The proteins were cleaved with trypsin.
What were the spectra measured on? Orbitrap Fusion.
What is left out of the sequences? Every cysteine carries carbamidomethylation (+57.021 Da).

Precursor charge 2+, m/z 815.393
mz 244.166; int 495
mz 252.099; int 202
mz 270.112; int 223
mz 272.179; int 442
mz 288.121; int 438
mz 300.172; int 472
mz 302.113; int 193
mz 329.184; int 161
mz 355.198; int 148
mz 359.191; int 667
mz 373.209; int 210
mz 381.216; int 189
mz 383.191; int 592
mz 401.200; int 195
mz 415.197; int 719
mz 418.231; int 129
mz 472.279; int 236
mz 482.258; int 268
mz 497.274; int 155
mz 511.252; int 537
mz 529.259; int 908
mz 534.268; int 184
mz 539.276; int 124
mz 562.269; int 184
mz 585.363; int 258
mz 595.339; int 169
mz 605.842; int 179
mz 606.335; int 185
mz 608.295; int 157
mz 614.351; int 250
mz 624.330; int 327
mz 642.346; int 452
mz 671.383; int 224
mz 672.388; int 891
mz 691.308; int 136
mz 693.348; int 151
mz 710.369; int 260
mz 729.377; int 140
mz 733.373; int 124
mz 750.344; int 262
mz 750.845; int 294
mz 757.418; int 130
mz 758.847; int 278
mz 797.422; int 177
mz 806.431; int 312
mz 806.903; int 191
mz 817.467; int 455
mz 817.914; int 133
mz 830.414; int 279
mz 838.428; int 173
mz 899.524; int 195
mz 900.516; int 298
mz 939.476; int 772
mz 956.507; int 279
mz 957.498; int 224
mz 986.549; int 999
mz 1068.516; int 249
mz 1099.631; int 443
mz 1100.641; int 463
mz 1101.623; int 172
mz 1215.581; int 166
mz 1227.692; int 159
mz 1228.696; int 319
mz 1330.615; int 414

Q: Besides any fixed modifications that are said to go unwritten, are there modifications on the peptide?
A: No modifications to list.

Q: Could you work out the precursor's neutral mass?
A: By the relation M = (m/z − 1.00728) × 2, M is 1628.771 Da.

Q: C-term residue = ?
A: It is lysine (K).

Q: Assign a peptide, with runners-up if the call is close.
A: IWDFETQDLTYAK
Estimated confidence: near certain, 99%

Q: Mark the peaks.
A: 381.216 y3 | 482.258 y4 | 595.339 y5 | 710.369 y6 | 838.428 y7 | 939.476 y8 | 1068.516 y9 | 1215.581 y10 | 608.295 y10++ | 1330.615 y11 | 758.847 y12++ | 300.172 b2 | 415.197 b3 | 562.269 b4 | 691.308 b5 | 693.348 y6-NH3 | 750.344 y12-NH3++ | 272.179 a2 | 534.268 a4 | 750.845 y12-NH3++ 13C

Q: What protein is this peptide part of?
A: KWG Leptospira (BB050_01501, A0AAC9GHT4, Flavobacterium anhuiense), residues 217 to 229; number of other genes with the same peptide: 1.

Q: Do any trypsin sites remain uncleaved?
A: It has none.